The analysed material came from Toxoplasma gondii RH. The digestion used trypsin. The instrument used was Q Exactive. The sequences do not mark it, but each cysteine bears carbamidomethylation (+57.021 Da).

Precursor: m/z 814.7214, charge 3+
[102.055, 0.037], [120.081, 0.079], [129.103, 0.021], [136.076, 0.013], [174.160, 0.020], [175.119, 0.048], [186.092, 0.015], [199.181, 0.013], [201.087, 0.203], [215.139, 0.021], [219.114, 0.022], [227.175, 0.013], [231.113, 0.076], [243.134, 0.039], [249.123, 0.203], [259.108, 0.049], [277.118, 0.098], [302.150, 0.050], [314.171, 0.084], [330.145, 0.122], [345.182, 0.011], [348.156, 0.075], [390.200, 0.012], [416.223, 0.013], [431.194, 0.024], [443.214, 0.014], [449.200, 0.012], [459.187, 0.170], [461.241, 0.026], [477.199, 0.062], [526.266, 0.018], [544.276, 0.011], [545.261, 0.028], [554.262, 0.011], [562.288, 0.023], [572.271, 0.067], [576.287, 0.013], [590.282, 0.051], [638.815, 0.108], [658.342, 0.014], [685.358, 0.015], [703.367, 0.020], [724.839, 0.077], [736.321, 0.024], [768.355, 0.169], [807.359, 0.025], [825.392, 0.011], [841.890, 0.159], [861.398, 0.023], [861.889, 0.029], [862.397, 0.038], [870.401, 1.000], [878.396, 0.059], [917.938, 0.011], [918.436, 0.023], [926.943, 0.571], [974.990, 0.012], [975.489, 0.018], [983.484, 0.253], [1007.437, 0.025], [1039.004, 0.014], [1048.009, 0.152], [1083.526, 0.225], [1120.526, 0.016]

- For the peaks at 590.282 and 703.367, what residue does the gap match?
  Between the peaks lies a gap of 113.085, matching leucine or isoleucine (L/I), for which the residue mass is 113.084.

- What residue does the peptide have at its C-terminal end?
  R = arginine.

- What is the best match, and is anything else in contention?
    EFAELLGFSGDRLEAACQCIR - 99%

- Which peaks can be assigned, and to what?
  m/z 175.12: y1
m/z 576.29: y4
m/z 736.32: y5
m/z 807.36: y6
m/z 878.40: y7
m/z 1007.44: y8
m/z 1120.53: y9
m/z 638.82: y10++
m/z 724.84: y12++
m/z 768.36: y13++
m/z 841.89: y14++
m/z 870.40: y15++
m/z 926.94: y16++
m/z 983.48: y17++
m/z 1048.01: y18++
m/z 1083.53: y19++
m/z 277.12: b2
m/z 348.16: b3
m/z 477.20: b4
m/z 590.28: b5
m/z 703.37: b6
m/z 861.40: y15-H2O++
m/z 861.89: y15-NH3++
m/z 917.94: y16-H2O++
m/z 918.44: y16-NH3++
m/z 1039.00: y18-H2O++
m/z 259.11: b2-H2O
m/z 330.15: b3-H2O
m/z 459.19: b4-H2O
m/z 572.27: b5-H2O
m/z 685.36: b6-H2O
m/z 102.06: a1
m/z 249.12: a2
m/z 449.20: a4
m/z 562.29: a5
m/z 199.18: int. LL-CO
m/z 201.09: int. AE
m/z 215.14: int. EL-CO
m/z 219.11: int. FA
m/z 227.18: int. LL
m/z 243.13: int. EL
m/z 314.17: int. AEL
m/z 461.24: int. FAEL
m/z 120.08: imm F
m/z 862.40: y15-NH3++ iso1

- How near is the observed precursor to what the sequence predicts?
  The calculated m/z comes out at 814.7229, for an error of -1.8 ppm.

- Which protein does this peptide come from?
  Succinate--CoA ligase [ADP-forming] subunit beta, mitochondrial (BN1205_093800, A0A0F7V455), residues 250 to 270.